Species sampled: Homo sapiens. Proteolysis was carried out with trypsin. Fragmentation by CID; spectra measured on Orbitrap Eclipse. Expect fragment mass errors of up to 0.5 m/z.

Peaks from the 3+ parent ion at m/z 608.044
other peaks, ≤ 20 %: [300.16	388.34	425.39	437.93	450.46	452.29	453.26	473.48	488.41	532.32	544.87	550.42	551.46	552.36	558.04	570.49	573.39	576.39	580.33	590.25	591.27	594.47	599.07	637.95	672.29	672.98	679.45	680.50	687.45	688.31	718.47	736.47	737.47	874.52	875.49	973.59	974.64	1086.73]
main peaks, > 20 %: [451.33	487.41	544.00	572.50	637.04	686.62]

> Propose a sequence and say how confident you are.
[TMTpro]-LDILDVLGEVK[TMTpro]
Confidence in the match: 99%

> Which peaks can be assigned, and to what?
mz,ion
686.62,b10++
451.33,y1
637.04,b9++
544.00,b7++
572.50,b8++
487.41,b6++
550.42,y2
736.47,y4
452.29,y1 isotope
973.59,b6
679.45,y3
551.46,y2 isotope
737.47,y4 isotope
974.64,b6 isotope
874.52,b5
425.39,y5++
718.47,y4-H2O
680.50,y3 isotope
875.49,b5 isotope
1086.73,b7

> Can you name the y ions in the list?
y1, y2, y3, y4 and y5.

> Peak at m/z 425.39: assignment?
m/z 425.39 represents y5++, namely the last 5 residues (LGEVK), charge 2+.

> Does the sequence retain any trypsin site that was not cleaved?
Zero.